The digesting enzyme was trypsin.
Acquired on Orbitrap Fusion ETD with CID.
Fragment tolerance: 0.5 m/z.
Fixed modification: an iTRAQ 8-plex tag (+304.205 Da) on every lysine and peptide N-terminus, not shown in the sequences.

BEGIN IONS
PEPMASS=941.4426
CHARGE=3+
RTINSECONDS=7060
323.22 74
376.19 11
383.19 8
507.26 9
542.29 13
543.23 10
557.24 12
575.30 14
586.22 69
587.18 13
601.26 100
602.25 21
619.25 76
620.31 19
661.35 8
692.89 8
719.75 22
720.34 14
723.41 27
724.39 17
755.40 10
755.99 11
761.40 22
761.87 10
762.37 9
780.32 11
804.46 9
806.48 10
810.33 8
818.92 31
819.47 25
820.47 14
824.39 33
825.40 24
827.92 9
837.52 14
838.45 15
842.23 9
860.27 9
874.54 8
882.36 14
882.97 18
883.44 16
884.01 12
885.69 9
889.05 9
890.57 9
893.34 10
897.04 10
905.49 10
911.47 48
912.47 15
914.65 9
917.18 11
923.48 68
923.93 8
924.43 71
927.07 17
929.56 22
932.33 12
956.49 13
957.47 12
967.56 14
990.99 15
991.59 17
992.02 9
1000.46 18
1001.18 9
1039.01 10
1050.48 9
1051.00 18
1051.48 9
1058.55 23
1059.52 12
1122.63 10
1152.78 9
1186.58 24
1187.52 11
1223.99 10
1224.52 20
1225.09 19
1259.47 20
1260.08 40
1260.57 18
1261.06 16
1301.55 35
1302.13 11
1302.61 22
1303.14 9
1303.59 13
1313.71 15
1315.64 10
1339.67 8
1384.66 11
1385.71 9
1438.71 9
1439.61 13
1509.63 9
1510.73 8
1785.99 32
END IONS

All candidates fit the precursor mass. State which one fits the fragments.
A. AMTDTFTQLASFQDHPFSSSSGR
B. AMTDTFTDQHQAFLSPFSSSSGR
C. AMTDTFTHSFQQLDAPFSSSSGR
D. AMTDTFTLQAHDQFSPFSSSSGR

Option: D; peptide: AMTDTFTLQAHDQFSPFSSSSGR.

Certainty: high, 99%
Fragment assignments:
911.47	y(9)
1301.55	y(12)
824.39	y(8) or b(5)
818.92	b(12)++
723.41	b(4)
1186.58	y(11)
1058.55	y(10)
761.40	b(11)++
719.75	y(13)++
882.97	b(13)++
1000.46	y(18)++ or b(15)++
1313.71	b(9)
912.47	y(9) M+1
990.99	b(15)-H2O++ or y(18)-H2O++
956.49	b(14)++
1059.52	y(10) M+1
1384.66	b(10)
1187.52	y(11) M+1
376.19	b(1)
1223.99	y(22)++
755.40	y(14)++
1315.64	b(22)-H2O++
1438.71	y(13)
507.26	b(2)
1385.71	b(10) M+1
1050.48	y(19)++
1509.63	y(14)
1510.73	y(14) M+1